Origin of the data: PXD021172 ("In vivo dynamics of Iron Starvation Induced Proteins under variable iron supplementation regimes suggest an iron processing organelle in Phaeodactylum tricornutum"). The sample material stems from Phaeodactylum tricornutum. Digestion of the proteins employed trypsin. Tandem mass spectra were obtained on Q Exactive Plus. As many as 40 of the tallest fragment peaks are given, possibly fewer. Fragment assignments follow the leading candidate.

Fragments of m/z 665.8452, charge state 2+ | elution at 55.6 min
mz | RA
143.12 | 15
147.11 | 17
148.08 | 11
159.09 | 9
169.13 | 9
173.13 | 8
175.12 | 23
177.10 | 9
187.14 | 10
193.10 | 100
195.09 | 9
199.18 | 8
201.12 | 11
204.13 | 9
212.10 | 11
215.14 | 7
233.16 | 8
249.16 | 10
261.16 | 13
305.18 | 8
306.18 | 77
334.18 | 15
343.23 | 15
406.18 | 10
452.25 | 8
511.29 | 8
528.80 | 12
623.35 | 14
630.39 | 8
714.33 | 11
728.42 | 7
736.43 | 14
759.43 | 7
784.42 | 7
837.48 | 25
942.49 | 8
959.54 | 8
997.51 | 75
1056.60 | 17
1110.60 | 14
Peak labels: y1 +R at 175.12 | y5 at 623.35 | y6 +L at 736.43 | y7 +T at 837.48 | y8 +C(cam) at 997.51 | y9 +L at 1110.60 | b2 +(cam)-YL at 334.18 | a1 at 193.10 | a2 at 306.18 | int TL-CO at 187.14 | int TL at 215.14
Assignment: (cam)-YLC(cam)TLTYAIR
Estimated probability: 80%
Measured neutral mass: 1329.676 Da